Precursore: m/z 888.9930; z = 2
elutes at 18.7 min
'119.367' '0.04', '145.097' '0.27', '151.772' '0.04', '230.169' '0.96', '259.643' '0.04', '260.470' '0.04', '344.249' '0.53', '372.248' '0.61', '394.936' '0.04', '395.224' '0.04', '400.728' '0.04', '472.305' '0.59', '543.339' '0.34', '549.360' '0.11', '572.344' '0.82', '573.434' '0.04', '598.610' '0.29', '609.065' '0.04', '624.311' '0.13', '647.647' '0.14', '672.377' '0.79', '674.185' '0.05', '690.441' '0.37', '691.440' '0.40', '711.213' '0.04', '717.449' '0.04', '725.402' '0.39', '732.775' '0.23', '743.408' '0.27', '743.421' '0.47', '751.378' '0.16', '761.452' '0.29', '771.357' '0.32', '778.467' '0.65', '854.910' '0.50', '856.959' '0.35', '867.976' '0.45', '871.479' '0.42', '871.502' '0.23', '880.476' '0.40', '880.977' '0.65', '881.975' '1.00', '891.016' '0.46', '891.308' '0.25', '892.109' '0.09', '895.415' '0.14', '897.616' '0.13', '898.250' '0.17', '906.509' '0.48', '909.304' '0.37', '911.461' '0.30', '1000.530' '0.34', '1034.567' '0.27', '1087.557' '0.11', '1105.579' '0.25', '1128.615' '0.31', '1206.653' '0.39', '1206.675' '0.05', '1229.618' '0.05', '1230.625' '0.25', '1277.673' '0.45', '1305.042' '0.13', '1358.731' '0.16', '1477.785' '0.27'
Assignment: (+229.16)-AAQATAQESAAATK(+229.16), almost certain, 99%
Modifications: a TMT 6/10/11-plex tag on the N-terminus and a TMT 6/10/11-plex tag on K14 | Theoretical neutral mass: 1775.9783 Da | Matched intensity: 43% | Backbone bonds with an ion: 9 of 13 | Protein: Uncharacterized protein (HaLaN_16279, A0A699ZKL3) | Neutral mass: 1775.971 Da | Order not fixed by the main ion series: A1-A2, A12-K14
What each peak is: 690.44 -> y5, 906.51 -> y7, 1034.57 -> y8, 1206.65 -> y10, 1277.67 -> y11, 372.25 -> b2, 672.38 -> b5, 743.42 -> b6, 871.48 -> b7, 1000.53 -> b8, 1087.56 -> b9, 1229.62 -> b11, 725.40 -> b6-H2O, 344.25 -> a2, 472.31 -> a3, 880.48 -> p-NH3 2+, 230.17 -> tag ion, 880.98 -> p-NH3 2+ M+1

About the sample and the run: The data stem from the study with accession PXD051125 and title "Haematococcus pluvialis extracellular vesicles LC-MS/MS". Recorded for this sample: organism: Haematococcus pluvialis; material: extracellular vesicles from culture medium; treatment: high light (350 µmol/m2/s) and sodium acetate (45 mM) stress; extract: exosome protein extraction kit, tryptic peptides; method: TMT labelling, HPLC fractionation, LC-MS/MS. Protease used: trypsin.